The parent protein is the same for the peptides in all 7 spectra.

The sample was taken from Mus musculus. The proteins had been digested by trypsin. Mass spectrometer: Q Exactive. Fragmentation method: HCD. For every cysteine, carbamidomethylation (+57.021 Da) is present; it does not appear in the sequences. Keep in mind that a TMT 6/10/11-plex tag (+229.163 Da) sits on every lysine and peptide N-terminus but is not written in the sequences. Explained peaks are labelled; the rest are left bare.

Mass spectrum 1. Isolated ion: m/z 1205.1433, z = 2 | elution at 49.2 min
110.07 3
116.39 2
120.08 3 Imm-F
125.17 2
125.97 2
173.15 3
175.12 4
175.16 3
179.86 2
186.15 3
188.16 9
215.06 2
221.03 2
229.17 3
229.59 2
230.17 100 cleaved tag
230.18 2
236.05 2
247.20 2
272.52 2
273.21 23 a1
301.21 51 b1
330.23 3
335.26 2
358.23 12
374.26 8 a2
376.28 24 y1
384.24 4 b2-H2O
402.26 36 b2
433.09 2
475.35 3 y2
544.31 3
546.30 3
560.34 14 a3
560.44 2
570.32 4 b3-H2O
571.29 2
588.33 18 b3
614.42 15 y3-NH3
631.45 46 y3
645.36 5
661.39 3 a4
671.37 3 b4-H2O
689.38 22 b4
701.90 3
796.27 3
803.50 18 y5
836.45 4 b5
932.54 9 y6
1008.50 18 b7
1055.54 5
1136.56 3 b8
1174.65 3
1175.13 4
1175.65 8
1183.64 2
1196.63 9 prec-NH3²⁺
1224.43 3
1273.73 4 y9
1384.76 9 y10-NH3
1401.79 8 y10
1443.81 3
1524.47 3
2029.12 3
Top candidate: ATWTFGDQVLEEGDRVK - 99%

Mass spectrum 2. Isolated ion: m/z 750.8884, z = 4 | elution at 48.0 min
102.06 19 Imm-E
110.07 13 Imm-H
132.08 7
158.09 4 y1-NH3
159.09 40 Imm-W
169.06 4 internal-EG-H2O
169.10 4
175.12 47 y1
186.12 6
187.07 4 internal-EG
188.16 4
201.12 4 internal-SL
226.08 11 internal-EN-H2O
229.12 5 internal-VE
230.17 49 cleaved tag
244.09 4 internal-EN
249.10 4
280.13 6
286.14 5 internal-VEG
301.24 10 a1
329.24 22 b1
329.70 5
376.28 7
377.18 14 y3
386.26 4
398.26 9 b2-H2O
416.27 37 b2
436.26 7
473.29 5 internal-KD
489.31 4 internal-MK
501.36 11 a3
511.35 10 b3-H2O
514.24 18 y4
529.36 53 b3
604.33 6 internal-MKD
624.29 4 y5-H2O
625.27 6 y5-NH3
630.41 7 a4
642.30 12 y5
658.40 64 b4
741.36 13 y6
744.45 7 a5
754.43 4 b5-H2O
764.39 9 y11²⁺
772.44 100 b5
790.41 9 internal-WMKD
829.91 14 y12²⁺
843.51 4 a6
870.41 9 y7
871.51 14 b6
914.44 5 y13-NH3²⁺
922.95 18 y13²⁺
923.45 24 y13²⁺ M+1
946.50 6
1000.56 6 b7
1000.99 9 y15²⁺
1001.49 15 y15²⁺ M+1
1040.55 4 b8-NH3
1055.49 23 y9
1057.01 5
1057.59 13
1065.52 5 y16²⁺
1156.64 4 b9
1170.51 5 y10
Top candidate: VSLENVEGVWMKDGQEVQHSDR - 99%

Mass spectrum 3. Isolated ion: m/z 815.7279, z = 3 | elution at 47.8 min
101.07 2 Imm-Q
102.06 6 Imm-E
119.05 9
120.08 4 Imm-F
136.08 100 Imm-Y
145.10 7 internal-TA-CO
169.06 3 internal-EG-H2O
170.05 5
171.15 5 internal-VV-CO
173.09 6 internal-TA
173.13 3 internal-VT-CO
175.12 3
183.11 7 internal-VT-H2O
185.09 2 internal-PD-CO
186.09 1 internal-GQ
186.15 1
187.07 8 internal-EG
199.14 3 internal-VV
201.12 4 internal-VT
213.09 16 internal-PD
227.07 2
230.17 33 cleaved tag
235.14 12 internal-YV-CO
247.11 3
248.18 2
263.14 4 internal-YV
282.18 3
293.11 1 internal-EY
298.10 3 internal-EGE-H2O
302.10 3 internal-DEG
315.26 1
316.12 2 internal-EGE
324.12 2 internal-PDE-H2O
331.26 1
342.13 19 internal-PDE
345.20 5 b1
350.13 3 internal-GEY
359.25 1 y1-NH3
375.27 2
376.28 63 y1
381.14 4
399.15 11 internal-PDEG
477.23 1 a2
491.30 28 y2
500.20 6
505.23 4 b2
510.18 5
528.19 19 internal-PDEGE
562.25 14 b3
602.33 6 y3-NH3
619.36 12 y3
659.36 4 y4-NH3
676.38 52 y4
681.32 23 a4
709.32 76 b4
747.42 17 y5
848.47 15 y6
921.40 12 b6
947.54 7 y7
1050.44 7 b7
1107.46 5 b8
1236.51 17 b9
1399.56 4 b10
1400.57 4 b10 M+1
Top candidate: DCGFPDEGEYVVTAGQDK - 99%

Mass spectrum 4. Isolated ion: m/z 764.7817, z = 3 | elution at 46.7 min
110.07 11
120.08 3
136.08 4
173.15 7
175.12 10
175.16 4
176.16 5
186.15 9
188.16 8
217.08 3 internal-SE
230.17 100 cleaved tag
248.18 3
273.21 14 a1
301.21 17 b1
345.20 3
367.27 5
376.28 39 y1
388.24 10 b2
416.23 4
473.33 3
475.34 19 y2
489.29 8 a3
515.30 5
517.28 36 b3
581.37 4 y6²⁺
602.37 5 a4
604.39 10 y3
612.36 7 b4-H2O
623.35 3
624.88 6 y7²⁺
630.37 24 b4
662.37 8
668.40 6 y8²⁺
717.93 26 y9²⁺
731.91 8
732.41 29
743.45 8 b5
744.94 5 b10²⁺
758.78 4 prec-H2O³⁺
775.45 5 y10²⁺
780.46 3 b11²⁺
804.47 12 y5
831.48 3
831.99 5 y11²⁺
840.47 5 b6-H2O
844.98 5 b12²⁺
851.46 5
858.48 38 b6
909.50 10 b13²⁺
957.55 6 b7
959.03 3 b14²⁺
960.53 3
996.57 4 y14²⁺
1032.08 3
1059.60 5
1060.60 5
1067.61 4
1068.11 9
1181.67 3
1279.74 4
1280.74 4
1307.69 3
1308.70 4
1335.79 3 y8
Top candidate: ASEIIDVSSKAEEVK - 99%

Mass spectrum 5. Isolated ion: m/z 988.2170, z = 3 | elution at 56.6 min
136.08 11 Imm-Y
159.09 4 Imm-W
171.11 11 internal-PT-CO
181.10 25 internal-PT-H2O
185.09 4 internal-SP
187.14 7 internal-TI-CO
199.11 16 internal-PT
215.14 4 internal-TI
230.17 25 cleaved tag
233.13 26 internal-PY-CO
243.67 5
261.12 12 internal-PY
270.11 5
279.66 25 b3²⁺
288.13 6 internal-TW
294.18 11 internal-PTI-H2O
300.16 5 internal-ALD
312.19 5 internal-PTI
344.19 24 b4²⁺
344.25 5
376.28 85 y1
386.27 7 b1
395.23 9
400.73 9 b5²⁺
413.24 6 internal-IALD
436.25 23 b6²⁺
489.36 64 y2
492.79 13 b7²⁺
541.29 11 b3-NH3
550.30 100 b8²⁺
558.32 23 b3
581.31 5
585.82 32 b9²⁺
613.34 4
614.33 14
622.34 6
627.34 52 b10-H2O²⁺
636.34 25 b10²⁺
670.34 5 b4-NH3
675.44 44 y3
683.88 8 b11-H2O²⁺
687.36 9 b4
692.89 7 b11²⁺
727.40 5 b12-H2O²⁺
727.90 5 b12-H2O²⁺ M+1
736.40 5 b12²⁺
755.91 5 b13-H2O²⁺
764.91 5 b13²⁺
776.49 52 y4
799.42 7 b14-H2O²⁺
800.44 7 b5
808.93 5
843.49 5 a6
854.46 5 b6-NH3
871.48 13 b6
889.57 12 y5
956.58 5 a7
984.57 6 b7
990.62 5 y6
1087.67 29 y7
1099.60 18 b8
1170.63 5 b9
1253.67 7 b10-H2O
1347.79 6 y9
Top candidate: RGDEIALDATISGSPYPTITWIK - 99%

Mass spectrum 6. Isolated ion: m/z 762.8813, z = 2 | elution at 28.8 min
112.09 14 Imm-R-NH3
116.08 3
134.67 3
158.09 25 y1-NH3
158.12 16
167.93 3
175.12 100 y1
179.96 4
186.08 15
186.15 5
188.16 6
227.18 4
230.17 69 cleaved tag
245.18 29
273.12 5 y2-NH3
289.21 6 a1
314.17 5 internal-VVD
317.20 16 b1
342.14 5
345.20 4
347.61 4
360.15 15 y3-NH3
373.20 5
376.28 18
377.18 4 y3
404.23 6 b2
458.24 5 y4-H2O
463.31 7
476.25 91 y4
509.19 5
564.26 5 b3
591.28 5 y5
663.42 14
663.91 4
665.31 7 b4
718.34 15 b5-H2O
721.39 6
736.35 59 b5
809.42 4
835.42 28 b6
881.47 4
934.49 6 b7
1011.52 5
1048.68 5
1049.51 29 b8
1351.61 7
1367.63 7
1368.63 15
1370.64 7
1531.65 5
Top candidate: SSCTAVVDVSDR - 99%

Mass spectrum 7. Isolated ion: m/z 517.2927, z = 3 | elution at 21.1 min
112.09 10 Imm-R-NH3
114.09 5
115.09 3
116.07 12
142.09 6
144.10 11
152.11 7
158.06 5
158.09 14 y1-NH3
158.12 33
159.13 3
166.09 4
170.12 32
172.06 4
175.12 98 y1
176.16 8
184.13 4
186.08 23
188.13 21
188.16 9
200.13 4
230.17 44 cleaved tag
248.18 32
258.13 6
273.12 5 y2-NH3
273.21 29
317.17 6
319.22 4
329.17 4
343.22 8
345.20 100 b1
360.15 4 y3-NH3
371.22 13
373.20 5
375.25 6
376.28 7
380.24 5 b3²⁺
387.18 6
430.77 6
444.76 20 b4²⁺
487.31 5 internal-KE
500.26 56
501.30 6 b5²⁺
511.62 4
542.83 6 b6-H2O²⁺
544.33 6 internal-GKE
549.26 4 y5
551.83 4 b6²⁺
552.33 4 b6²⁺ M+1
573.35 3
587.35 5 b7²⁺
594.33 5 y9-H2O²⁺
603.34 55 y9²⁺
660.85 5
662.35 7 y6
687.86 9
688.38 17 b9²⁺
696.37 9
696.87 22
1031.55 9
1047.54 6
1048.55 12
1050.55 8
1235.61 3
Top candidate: DGKELTASDR - 99%

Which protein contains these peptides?
Titin (Ttn, A2ASS6).